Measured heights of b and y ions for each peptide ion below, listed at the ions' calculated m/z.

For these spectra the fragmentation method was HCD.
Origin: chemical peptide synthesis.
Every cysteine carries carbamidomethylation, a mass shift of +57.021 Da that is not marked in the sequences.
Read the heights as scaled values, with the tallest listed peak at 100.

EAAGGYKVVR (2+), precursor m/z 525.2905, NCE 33
m/z 175.119 y 2 ion y(1)
m/z 201.087 y 34 ion b(2)
m/z 272.124 y 4 ion b(3)
m/z 274.187 y 4 ion y(2)
m/z 332.711 y 7 ion y(5)²⁺
m/z 361.221 y 16 ion y(6)²⁺
m/z 373.256 y 9 ion y(3)
m/z 386.167 y 2 ion b(5)
m/z 389.732 y 36 ion y(7)²⁺
m/z 425.251 y 43 ion y(8)²⁺
m/z 460.769 y 18 ion y(9)²⁺
m/z 501.351 y 45 ion y(4)
m/z 664.414 y 28 ion y(5)
m/z 721.436 y 44 ion y(6)
m/z 778.457 y 100 ion y(7)
m/z 849.494 y 81 ion y(8)
m/z 920.531 y 5 ion y(9)

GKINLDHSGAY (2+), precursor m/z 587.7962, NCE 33
m/z 182.081 y 63 ion y(1)
m/z 186.124 y 100 ion b(2)
m/z 253.118 y 11 ion y(2)
m/z 299.208 y 29 ion b(3)
m/z 389.714 y 11 ion b(7)²⁺
m/z 413.251 y 7 ion b(4)
m/z 433.230 y 11 ion b(8)²⁺
m/z 461.741 y 27 ion b(9)²⁺
m/z 497.259 y 24 ion b(10)²⁺
m/z 526.335 y 7 ion b(5)
m/z 534.231 y 25 ion y(5)
m/z 559.285 y 8 ion y(10)²⁺
m/z 641.362 y 8 ion b(6)
m/z 649.258 y 22 ion y(6)
m/z 762.342 y 18 ion y(7)
m/z 778.421 y 14 ion b(7)
m/z 876.385 y 50 ion y(8)
m/z 922.474 y 5 ion b(9)
m/z 989.469 y 42 ion y(9)
m/z 993.511 y 10 ion b(10)

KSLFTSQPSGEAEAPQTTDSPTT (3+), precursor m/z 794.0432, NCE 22
m/z 120.066 y 34 ion y(1)
m/z 216.134 y 5 ion b(2)
m/z 221.113 y 14 ion y(2)
m/z 318.166 y 99 ion y(3)
m/z 405.198 y 15 ion y(4)
m/z 476.287 y 17 ion b(4)
m/z 488.759 y 5 ion b(9)²⁺
m/z 577.334 y 7 ion b(5)
m/z 581.791 y 31 ion b(11)²⁺
m/z 617.309 y 46 ion b(12)²⁺
m/z 664.366 y 8 ion b(6)
m/z 681.830 y 73 ion b(13)²⁺
m/z 717.349 y 89 ion b(14)²⁺
m/z 722.320 y 12 ion y(7)
m/z 792.425 y 100 ion b(7)
m/z 829.905 y 7 ion b(16)²⁺
m/z 880.429 y 12 ion b(17)²⁺
m/z 930.952 y 8 ion b(18)²⁺
m/z 947.432 y 95 ion y(9)
m/z 976.510 y 10 ion b(9)
m/z 988.466 y 17 ion b(19)²⁺
m/z 1018.469 y 26 ion y(10)
m/z 1031.982 y 44 ion b(20)²⁺
m/z 1033.531 y 11 ion b(10)
m/z 1131.032 y 21 ion b(22)²⁺
m/z 1147.511 y 9 ion y(11)
m/z 1162.574 y 17 ion b(11)
m/z 1233.611 y 8 ion b(12)
m/z 1362.654 y 7 ion b(13)
m/z 1433.691 y 23 ion b(14)

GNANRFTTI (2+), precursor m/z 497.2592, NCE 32
m/z 132.102 y 77 ion y(1)
m/z 172.072 y 44 ion b(2)
m/z 233.150 y 100 ion y(2)
m/z 243.109 y 11 ion b(3)
m/z 257.130 y 2 ion b(5)²⁺
m/z 330.664 y 2 ion b(6)²⁺
m/z 334.197 y 3 ion y(3)
m/z 381.188 y 5 ion b(7)²⁺
m/z 431.712 y 2 ion b(8)²⁺
m/z 513.253 y 48 ion b(5)
m/z 637.367 y 14 ion y(5)
m/z 660.321 y 34 ion b(6)
m/z 751.410 y 53 ion y(6)
m/z 761.369 y 73 ion b(7)
m/z 822.447 y 15 ion y(7)
m/z 862.417 y 45 ion b(8)

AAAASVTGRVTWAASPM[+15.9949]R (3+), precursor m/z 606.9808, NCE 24
m/z 143.081 y 20 ion b(2)
m/z 175.119 y 2 ion y(1)
m/z 214.119 y 29 ion b(3)
m/z 285.156 y 18 ion b(4)
m/z 372.188 y 7 ion b(5)
m/z 393.217 y 7 ion b(9)²⁺
m/z 417.700 y 5 ion y(7)²⁺
m/z 419.207 y 7 ion y(3)
m/z 442.751 y 2 ion b(10)²⁺
m/z 471.256 y 4 ion b(6)
m/z 493.275 y 9 ion b(11)²⁺
m/z 506.239 y 15 ion y(4)
m/z 572.304 y 4 ion b(7)
m/z 577.276 y 35 ion y(5)
m/z 586.315 y 11 ion b(12)²⁺
m/z 595.809 y 4 ion y(10)²⁺
m/z 621.833 y 11 ion b(13)²⁺
m/z 624.319 y 36 ion y(11)²⁺
m/z 648.313 y 18 ion y(6)
m/z 657.352 y 4 ion b(14)²⁺
m/z 674.843 y 80 ion y(12)²⁺
m/z 724.377 y 47 ion y(13)²⁺
m/z 767.893 y 100 ion y(14)²⁺
m/z 785.426 y 2 ion b(9)
m/z 803.412 y 49 ion y(15)²⁺
m/z 834.393 y 13 ion y(7)
m/z 838.930 y 42 ion y(16)²⁺
m/z 884.495 y 4 ion b(10)
m/z 935.440 y 4 ion y(8)
m/z 985.543 y 9 ion b(11)

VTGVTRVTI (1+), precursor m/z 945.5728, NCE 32
m/z 201.123 y 18 ion b(2)
m/z 233.150 y 4 ion y(2)
m/z 258.145 y 22 ion b(3)
m/z 357.213 y 33 ion b(4)
m/z 458.261 y 14 ion b(5)
m/z 488.319 y 15 ion y(4)
m/z 589.367 y 15 ion y(5)
m/z 614.362 y 100 ion b(6)
m/z 713.430 y 35 ion b(7)
m/z 745.457 y 17 ion y(7)
m/z 814.478 y 39 ion b(8)
m/z 846.504 y 6 ion y(8)

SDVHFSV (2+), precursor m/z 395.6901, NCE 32
m/z 118.086 y 100 ion y(1)
m/z 203.066 y 46 ion b(2)
m/z 205.118 y 36 ion y(2)
m/z 439.194 y 97 ion b(4)
m/z 489.246 y 48 ion y(4)
m/z 586.262 y 58 ion b(5)
m/z 588.314 y 29 ion y(5)
m/z 673.294 y 25 ion b(6)
m/z 703.341 y 14 ion y(6)

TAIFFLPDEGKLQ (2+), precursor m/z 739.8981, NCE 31
m/z 147.076 y 4 ion y(1)
m/z 173.092 y 25 ion b(2)
m/z 260.160 y 4 ion y(2)
m/z 286.176 y 32 ion b(3)
m/z 388.255 y 3 ion y(3)
m/z 393.703 y 5 ion y(7)²⁺
m/z 433.245 y 14 ion b(4)
m/z 445.277 y 10 ion y(4)
m/z 450.245 y 3 ion y(8)²⁺
m/z 574.320 y 9 ion y(5)
m/z 580.313 y 16 ion b(5)
m/z 689.346 y 3 ion y(6)
m/z 693.397 y 4 ion b(6)
m/z 786.399 y 100 ion y(7)
m/z 899.483 y 27 ion y(8)
m/z 1046.552 y 17 ion y(9)
m/z 1193.620 y 16 ion y(10)

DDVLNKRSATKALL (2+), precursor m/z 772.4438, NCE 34
m/z 132.102 y 9 ion y(1)
m/z 231.061 y 53 ion b(2)
m/z 245.186 y 26 ion y(2)
m/z 330.130 y 96 ion b(3)
m/z 443.214 y 11 ion b(4)
m/z 444.318 y 11 ion y(4)
m/z 545.366 y 6 ion y(5)
m/z 551.341 y 4 ion y(10)²⁺
m/z 607.883 y 8 ion y(11)²⁺
m/z 614.836 y 92 ion b(11)²⁺
m/z 650.354 y 100 ion b(12)²⁺
m/z 657.417 y 19 ion y(12)²⁺
m/z 685.352 y 2 ion b(6)
m/z 706.896 y 89 ion b(13)²⁺
m/z 714.930 y 9 ion y(13)²⁺
m/z 841.453 y 8 ion b(7)
m/z 859.536 y 11 ion y(8)
m/z 987.631 y 11 ion y(9)
m/z 999.522 y 13 ion b(9)
m/z 1100.569 y 11 ion b(10)
m/z 1101.674 y 26 ion y(10)
m/z 1214.758 y 11 ion y(11)
m/z 1228.664 y 19 ion b(11)
m/z 1299.702 y 9 ion b(12)

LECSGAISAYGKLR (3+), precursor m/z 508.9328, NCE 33
m/z 175.119 y 8 ion y(1)
m/z 243.134 y 28 ion b(2)
m/z 288.203 y 6 ion y(2)
m/z 318.695 y 7 ion y(5)²⁺
m/z 354.214 y 4 ion y(6)²⁺
m/z 397.730 y 14 ion y(7)²⁺
m/z 403.165 y 4 ion b(3)
m/z 416.298 y 4 ion y(3)
m/z 454.272 y 11 ion y(8)²⁺
m/z 473.319 y 29 ion y(4)
m/z 489.790 y 5 ion y(9)²⁺
m/z 518.301 y 17 ion y(10)²⁺
m/z 547.218 y 1 ion b(5)
m/z 561.817 y 27 ion y(11)²⁺
m/z 618.255 y 6 ion b(6)
m/z 636.383 y 35 ion y(5)
m/z 641.832 y 35 ion y(12)²⁺
m/z 706.354 y 9 ion y(13)²⁺
m/z 707.420 y 30 ion y(6)
m/z 731.339 y 1 ion b(7)
m/z 794.452 y 100 ion y(7)
m/z 907.536 y 33 ion y(8)
m/z 978.573 y 8 ion y(9)
m/z 1035.595 y 21 ion y(10)
m/z 1122.627 y 13 ion y(11)

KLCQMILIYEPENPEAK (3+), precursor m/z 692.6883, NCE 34
m/z 147.113 y 14 ion y(1)
m/z 218.150 y 15 ion y(2)
m/z 242.186 y 1 ion b(2)
m/z 265.641 y 2 ion b(4)²⁺
m/z 331.162 y 3 ion b(5)²⁺
m/z 387.704 y 6 ion b(6)²⁺
m/z 392.695 y 27 ion y(7)²⁺
m/z 444.245 y 55 ion y(4)
m/z 530.276 y 12 ion b(4)
m/z 558.288 y 23 ion y(5)
m/z 595.290 y 1 ion y(10)²⁺
m/z 661.316 y 28 ion b(5)
m/z 687.331 y 12 ion y(6)
m/z 774.400 y 47 ion b(6)
m/z 784.384 y 100 ion y(7)
m/z 887.484 y 61 ion b(7)
m/z 913.426 y 12 ion y(8)
m/z 1000.568 y 25 ion b(8)
m/z 1076.490 y 17 ion y(9)
m/z 1163.632 y 2 ion b(9)
m/z 1189.573 y 5 ion y(10)
m/z 1302.658 y 1 ion y(11)

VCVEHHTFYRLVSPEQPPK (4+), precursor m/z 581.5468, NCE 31
m/z 147.113 y 4 ion y(1)
m/z 244.166 y 13 ion y(2)
m/z 260.106 y 22 ion b(2)
m/z 341.218 y 49 ion y(3)
m/z 381.671 y 1 ion b(6)²⁺
m/z 469.277 y 4 ion y(4)
m/z 566.970 y 8 ion y(14)³⁺
m/z 575.833 y 2 ion y(10)²⁺
m/z 612.657 y 24 ion y(15)³⁺
m/z 618.970 y 3 ion b(15)³⁺
m/z 625.276 y 4 ion b(5)
m/z 655.671 y 9 ion y(16)³⁺
m/z 657.364 y 3 ion y(11)²⁺
m/z 688.694 y 48 ion y(17)³⁺
m/z 695.372 y 5 ion y(6)
m/z 721.854 y 4 ion b(11)²⁺
m/z 730.898 y 8 ion y(12)²⁺
m/z 742.037 y 100 ion y(18)³⁺
m/z 771.388 y 1 ion b(12)²⁺
m/z 781.422 y 21 ion y(13)²⁺
m/z 782.404 y 10 ion y(7)
m/z 814.904 y 3 ion b(13)²⁺
m/z 849.952 y 18 ion y(14)²⁺
m/z 863.430 y 1 ion b(14)²⁺
m/z 918.481 y 6 ion y(15)²⁺
m/z 927.951 y 5 ion b(15)²⁺
m/z 983.003 y 4 ion y(16)²⁺
m/z 991.981 y 2 ion b(16)²⁺
m/z 994.557 y 1 ion y(9)

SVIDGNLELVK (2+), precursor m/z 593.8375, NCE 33
m/z 147.113 y 12 ion y(1)
m/z 187.108 y 55 ion b(2)
m/z 246.181 y 7 ion y(2)
m/z 300.192 y 3 ion b(3)
m/z 359.265 y 14 ion y(3)
m/z 488.308 y 12 ion y(4)
m/z 601.392 y 6 ion y(5)
m/z 715.435 y 4 ion y(6)
m/z 772.456 y 48 ion y(7)
m/z 887.483 y 100 ion y(8)
m/z 1000.567 y 80 ion y(9)